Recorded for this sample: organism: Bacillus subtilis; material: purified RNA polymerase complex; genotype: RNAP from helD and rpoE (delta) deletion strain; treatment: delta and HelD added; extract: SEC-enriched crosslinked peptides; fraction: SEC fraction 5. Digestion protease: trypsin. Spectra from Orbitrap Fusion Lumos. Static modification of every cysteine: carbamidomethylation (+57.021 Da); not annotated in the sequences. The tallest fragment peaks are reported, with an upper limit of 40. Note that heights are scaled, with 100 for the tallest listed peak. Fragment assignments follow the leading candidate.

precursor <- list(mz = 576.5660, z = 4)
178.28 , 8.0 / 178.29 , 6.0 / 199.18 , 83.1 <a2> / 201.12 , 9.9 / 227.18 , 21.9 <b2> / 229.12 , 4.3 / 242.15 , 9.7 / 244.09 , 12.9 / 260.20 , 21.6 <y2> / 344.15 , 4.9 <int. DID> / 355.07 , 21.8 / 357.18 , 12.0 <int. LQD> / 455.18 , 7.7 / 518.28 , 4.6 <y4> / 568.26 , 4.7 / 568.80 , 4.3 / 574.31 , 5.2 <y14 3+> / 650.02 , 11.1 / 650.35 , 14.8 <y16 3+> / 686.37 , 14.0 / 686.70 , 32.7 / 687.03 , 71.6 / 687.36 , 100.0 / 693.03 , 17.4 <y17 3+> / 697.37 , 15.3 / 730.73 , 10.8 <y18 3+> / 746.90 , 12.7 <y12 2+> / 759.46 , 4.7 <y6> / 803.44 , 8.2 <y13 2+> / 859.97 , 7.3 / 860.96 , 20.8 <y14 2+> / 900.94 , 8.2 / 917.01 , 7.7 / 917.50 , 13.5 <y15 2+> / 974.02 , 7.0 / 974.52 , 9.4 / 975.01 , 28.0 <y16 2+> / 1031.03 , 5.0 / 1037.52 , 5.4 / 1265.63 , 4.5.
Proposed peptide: LLQDIDLDKEVDFLKEELK, probability 0.99
Modified residues: none
Formula: C104H171N23O35
Monoisotopic mass: 2302.2308 Da
Mass error: +1.8 ppm
Bond coverage: 10 of 18
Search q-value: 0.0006
Order taken from the database: D8-F13, L14-K15, L18-K19